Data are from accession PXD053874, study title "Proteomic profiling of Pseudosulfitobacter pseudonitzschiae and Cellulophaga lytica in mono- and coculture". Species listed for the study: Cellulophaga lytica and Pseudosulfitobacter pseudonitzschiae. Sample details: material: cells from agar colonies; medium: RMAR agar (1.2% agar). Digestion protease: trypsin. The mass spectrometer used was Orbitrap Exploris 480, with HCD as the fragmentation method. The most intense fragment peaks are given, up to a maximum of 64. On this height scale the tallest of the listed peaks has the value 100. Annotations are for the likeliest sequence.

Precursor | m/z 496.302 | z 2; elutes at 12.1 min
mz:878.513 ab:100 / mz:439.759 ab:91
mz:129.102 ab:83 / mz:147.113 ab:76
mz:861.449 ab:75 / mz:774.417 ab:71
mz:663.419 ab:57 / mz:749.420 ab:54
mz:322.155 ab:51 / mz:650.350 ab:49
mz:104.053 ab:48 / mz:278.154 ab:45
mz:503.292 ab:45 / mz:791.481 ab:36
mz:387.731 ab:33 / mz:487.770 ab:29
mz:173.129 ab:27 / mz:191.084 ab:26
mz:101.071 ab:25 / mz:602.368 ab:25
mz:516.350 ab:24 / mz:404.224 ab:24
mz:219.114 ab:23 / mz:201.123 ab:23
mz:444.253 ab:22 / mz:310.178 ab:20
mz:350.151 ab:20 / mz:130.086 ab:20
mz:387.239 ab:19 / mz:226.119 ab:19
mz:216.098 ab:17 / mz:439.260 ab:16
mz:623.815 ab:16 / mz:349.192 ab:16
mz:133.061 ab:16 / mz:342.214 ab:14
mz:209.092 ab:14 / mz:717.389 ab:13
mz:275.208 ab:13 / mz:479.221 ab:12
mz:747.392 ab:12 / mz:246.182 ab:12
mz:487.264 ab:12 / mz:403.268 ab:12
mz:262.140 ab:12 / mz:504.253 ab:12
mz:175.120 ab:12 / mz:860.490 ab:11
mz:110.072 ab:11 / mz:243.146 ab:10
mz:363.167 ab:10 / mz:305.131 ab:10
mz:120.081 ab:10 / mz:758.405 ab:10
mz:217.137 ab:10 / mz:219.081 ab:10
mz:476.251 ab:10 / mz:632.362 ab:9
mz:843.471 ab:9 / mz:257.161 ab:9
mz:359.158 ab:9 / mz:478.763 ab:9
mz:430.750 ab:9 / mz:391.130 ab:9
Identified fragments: 147.113 y1 +K, 275.208 y2 +K, 403.268 y3 +Q, 516.350 y4 +I, 663.419 y5 +F, 791.481 y6 +Q, 878.513 y7 +S, 439.759 y7++, 201.123 b2 +IS, 476.251 b4 +QF, 717.389 b6 +IQ, 129.102 y1-H2O, 130.086 y1-NH3, 387.731 y6-NH3++, 430.750 y7-H2O++, 173.129 a2, 363.167 int SQF, 101.071 immonium Q, 120.081 immonium F
Match: ISQFIQKK
Estimated confidence: very strong, 99%
Mods: none
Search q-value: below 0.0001
Protein: Beta-ketoacyl-[acyl-carrier-protein] synthase III (fabH, F0R9Z7)
Species: Cellulophaga lytica
Observed mass: 990.589 Da